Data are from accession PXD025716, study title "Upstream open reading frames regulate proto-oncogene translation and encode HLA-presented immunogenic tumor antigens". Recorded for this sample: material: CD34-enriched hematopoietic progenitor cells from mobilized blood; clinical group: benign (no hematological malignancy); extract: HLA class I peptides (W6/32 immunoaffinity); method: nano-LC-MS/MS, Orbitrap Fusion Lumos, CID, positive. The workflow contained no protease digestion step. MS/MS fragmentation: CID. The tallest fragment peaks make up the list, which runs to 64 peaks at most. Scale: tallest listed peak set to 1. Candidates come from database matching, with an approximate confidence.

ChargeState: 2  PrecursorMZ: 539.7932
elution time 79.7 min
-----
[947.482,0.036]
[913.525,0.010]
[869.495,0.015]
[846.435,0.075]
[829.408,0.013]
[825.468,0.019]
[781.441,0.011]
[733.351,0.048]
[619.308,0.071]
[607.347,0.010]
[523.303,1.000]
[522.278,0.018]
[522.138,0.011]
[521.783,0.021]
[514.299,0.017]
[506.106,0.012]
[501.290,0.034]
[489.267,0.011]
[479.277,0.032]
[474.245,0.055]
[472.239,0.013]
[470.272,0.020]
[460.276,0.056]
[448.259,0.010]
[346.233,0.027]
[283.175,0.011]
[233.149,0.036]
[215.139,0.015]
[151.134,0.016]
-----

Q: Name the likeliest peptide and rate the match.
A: {"TLQEFNITL": 0.99}

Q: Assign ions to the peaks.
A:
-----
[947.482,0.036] b8
[913.525,0.010] n/a
[869.495,0.015] n/a
[846.435,0.075] b7
[829.408,0.013] b7-17
[825.468,0.019] n/a
[781.441,0.011] n/a
[733.351,0.048] b6
[619.308,0.071] b5
[607.347,0.010] y5
[523.303,1.000] n/a
[522.278,0.018] n/a
[522.138,0.011] n/a
[521.783,0.021] n/a
[514.299,0.017] n/a
[506.106,0.012] n/a
[501.290,0.034] n/a
[489.267,0.011] n/a
[479.277,0.032] n/a
[474.245,0.055] n/a
[472.239,0.013] b4
[470.272,0.020] n/a
[460.276,0.056] y4
[448.259,0.010] n/a
[346.233,0.027] y3
[283.175,0.011] n/a
[233.149,0.036] y2
[215.139,0.015] b2
[151.134,0.016] n/a
-----

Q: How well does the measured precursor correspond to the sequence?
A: The calculated m/z is 539.7926, so the error is +1.1 ppm.

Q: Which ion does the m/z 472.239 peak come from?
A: What appears at m/z 472.239 is b4, namely the first 4 residues (TLQE), charge 1+.